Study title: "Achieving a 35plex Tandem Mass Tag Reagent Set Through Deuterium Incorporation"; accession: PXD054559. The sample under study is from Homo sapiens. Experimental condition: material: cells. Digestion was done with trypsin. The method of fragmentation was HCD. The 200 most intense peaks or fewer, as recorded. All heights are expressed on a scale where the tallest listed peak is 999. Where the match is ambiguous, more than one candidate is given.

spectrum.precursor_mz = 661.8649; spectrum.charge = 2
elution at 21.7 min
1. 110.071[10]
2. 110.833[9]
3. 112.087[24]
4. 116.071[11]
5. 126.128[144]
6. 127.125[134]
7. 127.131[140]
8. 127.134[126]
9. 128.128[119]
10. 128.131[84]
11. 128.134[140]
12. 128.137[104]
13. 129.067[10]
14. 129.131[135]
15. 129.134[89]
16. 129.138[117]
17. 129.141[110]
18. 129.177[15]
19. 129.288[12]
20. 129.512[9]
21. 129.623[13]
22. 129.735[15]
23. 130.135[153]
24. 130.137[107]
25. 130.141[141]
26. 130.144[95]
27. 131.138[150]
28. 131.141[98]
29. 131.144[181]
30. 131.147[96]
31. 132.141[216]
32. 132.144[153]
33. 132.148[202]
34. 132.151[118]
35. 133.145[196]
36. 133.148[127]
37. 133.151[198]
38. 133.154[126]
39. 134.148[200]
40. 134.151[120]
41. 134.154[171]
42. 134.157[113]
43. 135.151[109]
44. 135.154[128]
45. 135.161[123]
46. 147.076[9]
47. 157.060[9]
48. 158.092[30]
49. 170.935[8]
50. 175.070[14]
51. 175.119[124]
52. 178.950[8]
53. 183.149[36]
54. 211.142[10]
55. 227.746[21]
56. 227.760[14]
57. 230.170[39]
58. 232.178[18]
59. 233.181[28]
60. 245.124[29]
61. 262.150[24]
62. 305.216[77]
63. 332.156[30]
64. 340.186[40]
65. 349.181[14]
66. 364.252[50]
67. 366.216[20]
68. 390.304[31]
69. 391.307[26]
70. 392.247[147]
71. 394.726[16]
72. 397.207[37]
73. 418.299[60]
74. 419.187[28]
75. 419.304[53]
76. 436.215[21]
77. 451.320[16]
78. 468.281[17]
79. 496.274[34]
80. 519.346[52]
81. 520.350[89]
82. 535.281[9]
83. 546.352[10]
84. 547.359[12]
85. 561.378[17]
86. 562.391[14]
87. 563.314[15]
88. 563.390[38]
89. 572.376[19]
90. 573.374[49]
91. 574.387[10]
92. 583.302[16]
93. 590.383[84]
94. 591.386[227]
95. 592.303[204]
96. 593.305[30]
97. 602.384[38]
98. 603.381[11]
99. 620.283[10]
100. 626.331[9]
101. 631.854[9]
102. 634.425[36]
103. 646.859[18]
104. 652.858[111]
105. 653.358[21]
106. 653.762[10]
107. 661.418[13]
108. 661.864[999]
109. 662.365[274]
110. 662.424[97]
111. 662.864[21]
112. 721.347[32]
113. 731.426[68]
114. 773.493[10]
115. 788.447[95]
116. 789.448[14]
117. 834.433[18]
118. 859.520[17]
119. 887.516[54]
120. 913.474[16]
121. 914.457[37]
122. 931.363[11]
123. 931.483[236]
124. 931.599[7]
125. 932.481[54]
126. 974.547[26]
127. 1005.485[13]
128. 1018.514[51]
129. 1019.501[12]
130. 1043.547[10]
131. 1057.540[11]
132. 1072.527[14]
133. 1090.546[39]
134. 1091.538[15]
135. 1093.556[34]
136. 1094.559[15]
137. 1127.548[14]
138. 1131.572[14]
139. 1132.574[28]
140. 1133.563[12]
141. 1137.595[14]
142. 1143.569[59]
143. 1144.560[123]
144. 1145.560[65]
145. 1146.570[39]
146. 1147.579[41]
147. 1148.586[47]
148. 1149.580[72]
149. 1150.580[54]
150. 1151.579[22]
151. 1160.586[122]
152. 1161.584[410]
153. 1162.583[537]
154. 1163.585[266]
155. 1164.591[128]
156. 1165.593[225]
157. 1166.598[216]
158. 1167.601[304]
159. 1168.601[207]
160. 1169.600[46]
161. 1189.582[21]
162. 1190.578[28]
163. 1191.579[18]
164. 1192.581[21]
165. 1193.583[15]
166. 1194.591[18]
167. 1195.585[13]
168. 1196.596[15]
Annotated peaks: y1 +R (175.119), y2 +S (262.150), y3 +S (349.181), y4 +S (436.215), y5 +V (535.281), y6 +G (592.303), y7 +E (721.347), y8 +L (834.433), y9 +P (931.483), b1 +(tmtpro)-S (392.247), b3 +PL (602.384), b4 +E (731.426), b5 +G (788.447), b6 +V (887.516), b7 +S (974.547), y1-NH3 (158.092), y2-NH3 (245.124), y3-NH3 (332.156), y4-NH3 (419.187), y9-H2O (913.474), y9-NH3 (914.457), a1 (364.252), a3 (574.387), a6 (859.520), precursor-H2O(2+) (652.858), precursor(2+) (661.864), PLE internal (340.186), PLEG internal (397.207), PLEGV internal (496.274), imm R-NH3 (112.087), tag ion (305.216), tag reporter (126.128), tag reporter (127.125), tag reporter (127.131), tag reporter (127.134), tag reporter (128.128), tag reporter (128.131), tag reporter (128.134), tag reporter (128.137), tag reporter (129.131), tag reporter (129.134), tag reporter (129.138), tag reporter (129.141), tag reporter (130.135), tag reporter (130.137), tag reporter (130.141), tag reporter (130.144), tag reporter (131.138), tag reporter (131.141), tag reporter (131.144), tag reporter (131.147), tag reporter (132.141), tag reporter (132.144), tag reporter (132.148), tag reporter (132.151), tag reporter (133.145), tag reporter (133.148), tag reporter (133.151), tag reporter (133.154), tag reporter (134.148), tag reporter (134.151), tag reporter (134.154), tag reporter (134.157), tag reporter (135.151), tag reporter (135.154), tag reporter (135.161), y6+i (593.305), b3+i (603.381), precursor-H2O(2+)+i (653.358), precursor(2+)+i (662.365), precursor(2+)+2i (662.864), b5+i (789.448), y9+i (932.481)
Likeliest peptide: (tmtpro)-SPLEGVSSSR
Probability: 99%
Modified residues: a TMTpro tag on the N-terminus; Calculated monoisotopic mass: 1321.7162 Da; Precursor error: -0.7 ppm; Bond coverage: 9 of 9; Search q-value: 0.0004; Protein: Deoxyguanosine kinase, mitochondrial (DGUOK, Q16854); Position in protein: 21-30; Taxon: Homo sapiens; Observed mass: 1321.715 Da; Residues whose order the peaks leave open: none